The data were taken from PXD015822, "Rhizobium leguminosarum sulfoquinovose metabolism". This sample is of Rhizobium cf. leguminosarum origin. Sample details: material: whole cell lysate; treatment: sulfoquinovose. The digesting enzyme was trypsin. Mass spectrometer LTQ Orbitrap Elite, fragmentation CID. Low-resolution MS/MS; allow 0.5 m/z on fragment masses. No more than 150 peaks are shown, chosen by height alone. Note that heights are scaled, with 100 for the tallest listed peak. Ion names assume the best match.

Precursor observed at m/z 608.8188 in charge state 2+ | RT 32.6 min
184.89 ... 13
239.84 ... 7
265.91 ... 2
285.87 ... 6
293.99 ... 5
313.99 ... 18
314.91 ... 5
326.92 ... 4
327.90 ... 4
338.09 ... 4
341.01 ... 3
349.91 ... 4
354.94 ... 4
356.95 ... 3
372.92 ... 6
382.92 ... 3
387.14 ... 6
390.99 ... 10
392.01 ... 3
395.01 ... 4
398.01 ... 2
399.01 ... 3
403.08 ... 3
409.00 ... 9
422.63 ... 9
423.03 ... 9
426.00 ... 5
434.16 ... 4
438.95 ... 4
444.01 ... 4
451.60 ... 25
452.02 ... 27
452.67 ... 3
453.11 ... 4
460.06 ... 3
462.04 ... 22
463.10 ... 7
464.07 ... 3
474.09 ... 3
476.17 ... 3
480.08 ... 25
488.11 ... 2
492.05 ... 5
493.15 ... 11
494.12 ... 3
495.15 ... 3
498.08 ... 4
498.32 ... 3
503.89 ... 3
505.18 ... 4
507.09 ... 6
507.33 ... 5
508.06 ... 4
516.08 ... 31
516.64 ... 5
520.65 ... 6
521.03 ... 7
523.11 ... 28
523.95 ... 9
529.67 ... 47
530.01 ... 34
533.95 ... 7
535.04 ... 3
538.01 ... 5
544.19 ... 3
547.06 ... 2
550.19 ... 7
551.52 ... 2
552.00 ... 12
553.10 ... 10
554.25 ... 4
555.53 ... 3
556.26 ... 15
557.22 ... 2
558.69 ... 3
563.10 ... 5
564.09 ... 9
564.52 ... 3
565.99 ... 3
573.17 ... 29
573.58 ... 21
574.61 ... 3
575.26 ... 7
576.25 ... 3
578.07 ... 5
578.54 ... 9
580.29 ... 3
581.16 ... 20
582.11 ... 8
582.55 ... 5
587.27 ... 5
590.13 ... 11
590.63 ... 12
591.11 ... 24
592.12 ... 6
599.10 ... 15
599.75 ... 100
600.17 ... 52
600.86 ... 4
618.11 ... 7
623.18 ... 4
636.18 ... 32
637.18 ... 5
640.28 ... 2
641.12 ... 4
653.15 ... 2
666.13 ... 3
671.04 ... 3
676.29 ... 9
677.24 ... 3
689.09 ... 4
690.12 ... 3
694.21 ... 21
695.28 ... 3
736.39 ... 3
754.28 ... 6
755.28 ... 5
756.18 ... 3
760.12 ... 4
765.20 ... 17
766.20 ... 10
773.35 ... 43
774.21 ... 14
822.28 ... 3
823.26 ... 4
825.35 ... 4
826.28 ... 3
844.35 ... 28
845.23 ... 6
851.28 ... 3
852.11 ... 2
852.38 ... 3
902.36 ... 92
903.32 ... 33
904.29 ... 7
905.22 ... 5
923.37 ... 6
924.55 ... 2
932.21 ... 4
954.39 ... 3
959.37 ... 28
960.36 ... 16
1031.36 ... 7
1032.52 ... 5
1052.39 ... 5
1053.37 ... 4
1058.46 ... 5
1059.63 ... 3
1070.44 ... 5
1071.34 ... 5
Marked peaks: 293.99 is y2; 395.01 is y3; 422.63 is y8(2+); 434.16 is y4-H2O; 444.01 is b5; 452.02 is y4; 480.08 is y9(2+); 505.18 is y5-H2O; 523.11 is y5; 523.95 is y5 iso1; 529.67 is y10(2+); 563.10 is b6-H2O; 573.17 is y11(2+); 581.16 is b6; 582.11 is b6 iso1; 599.75 is p-H2O(2+); 636.18 is y6; 637.18 is y6 iso1; 676.29 is b7-H2O; 677.24 is b7-H2O iso1; 694.21 is b7; 695.28 is b7 iso1; 765.20 is b8; 766.20 is b8 iso1; 773.35 is y7; 774.21 is y7 iso1; 822.28 is b9; 844.35 is y8; 845.23 is y8 iso1; 923.37 is b10; 924.55 is b10 iso1; 959.37 is y9; 960.36 is y9 iso1; 1052.39 is b11-H2O; 1058.46 is y10; 1059.63 is y10 iso1; 1070.44 is b11
Possible peptides:
#1 ASVDAHLAGTFK (prob. 99%)
Modifications: none
Elemental formula: C54H85N15O17
Error: -1.4 ppm
Explained intensity: 41%
Bonds covered: 11 of 11